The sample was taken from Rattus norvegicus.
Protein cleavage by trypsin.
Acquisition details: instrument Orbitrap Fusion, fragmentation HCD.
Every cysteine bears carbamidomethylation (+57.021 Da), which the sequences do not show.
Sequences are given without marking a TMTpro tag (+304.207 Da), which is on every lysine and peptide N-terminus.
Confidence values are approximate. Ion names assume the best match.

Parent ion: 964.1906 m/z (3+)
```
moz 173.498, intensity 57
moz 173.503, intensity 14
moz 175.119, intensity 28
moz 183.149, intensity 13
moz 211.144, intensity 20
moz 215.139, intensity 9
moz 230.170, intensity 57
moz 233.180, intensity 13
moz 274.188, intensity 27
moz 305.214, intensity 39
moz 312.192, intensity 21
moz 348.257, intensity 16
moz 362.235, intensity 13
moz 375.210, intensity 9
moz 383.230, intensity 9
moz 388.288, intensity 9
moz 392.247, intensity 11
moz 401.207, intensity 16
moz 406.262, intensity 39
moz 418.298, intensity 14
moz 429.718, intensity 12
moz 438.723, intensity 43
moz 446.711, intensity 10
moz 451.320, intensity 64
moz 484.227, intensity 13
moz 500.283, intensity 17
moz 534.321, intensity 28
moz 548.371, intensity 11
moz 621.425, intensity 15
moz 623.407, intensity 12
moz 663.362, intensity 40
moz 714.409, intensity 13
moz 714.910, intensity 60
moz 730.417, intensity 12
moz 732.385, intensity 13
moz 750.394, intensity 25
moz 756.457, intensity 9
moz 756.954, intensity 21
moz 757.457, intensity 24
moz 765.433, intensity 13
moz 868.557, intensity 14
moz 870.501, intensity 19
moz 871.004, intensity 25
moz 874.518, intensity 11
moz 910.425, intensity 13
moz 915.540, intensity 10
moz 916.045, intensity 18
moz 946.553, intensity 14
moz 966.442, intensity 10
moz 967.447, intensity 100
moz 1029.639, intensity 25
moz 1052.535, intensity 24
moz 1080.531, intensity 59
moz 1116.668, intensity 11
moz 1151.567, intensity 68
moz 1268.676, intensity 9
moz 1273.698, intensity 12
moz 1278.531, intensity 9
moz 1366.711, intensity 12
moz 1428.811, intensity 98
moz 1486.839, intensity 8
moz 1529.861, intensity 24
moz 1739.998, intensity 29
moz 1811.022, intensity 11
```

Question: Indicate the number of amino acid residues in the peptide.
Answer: 21 residues.

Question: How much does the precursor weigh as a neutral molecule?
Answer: (m/z − 1.00728) × 3 = 2889.550 Da.

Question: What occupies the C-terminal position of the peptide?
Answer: Arginine, written R.

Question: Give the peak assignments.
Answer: b6 (967.447), y10 (1428.811), b8 (1151.567), y10++ (714.910), b7 (1080.531), b3 (663.362), b1 (406.262), tag ion (305.214), y13 (1739.998), b2 (534.321), y1 (175.119), y2 (274.188), y6 (1029.639), y13++ M+1 (871.004), b4 (750.394), a7 (1052.535), y11 (1529.861), int(PLT) (312.192), int(PL) (211.144), y13++ (870.501), y4 (500.283), int(PL-CO) (183.149), b5 (910.425), b4-H2O (732.385), y11++ (765.433), y7 (1116.668), y14 (1811.022), int(APLT) (383.230), int(PKPE) (756.457), int(LT) (215.139)

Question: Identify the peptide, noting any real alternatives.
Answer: TQESCGIAPLTPSQSPKPEVR (confidence 99%)